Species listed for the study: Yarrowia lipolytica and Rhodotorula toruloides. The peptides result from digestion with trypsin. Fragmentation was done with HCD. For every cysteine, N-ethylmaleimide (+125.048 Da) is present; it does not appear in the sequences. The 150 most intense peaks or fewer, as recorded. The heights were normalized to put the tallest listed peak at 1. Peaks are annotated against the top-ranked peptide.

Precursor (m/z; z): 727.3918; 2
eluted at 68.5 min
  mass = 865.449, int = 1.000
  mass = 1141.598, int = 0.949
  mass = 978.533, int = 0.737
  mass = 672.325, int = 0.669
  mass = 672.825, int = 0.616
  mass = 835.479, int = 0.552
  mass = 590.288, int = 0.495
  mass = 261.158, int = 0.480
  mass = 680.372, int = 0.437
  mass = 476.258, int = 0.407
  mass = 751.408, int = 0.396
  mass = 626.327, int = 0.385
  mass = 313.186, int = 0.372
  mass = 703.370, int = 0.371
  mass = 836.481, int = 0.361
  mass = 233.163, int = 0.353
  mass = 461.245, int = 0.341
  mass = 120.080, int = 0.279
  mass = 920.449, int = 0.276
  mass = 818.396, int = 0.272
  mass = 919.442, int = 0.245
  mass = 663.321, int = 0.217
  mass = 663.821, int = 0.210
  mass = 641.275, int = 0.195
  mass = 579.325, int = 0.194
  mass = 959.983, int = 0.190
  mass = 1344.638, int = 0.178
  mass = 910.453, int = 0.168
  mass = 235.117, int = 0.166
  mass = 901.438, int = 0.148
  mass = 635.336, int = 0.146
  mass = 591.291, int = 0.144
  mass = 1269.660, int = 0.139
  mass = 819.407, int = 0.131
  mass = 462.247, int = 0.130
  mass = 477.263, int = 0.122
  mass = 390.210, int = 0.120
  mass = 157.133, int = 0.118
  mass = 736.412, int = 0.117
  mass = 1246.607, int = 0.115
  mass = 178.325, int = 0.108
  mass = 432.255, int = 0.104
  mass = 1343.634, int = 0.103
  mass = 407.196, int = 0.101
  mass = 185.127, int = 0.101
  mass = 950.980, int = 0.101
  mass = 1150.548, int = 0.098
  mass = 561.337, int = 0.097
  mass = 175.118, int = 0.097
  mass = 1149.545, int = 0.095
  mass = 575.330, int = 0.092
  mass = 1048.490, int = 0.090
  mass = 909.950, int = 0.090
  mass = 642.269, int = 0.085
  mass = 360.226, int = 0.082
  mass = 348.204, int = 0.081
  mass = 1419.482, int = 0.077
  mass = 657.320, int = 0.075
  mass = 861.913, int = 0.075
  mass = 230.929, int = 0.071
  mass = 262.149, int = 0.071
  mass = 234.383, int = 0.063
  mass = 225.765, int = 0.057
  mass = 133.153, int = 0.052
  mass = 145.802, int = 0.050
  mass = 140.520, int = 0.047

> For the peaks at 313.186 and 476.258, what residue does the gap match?
Gap 163.072: tyrosine (Y), residue mass 163.063.

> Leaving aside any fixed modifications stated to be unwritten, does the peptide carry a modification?
No reportable modification.

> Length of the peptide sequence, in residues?
Residues: 13.

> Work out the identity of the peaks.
{"175.12": "y1 +R", "262.15": "y2 +S", "432.26": "y4 +GL", "579.33": "y5 +F", "680.37": "y6 +T", "751.41": "y7 +A", "865.45": "y8 +N", "978.53": "y9 +L", "1141.60": "y10 +Y", "1269.66": "y11 +Q", "635.34": "y11(2+)", "185.13": "b2 +LA", "313.19": "b3 +Q", "476.26": "b4 +Y", "703.37": "b6 +LN", "626.33": "y11-H2O(2+)", "157.13": "a2", "120.08": "imm F", "477.26": "b4 M+1"}

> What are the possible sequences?
- LAQYLNATFGLSR [very strong, 99%]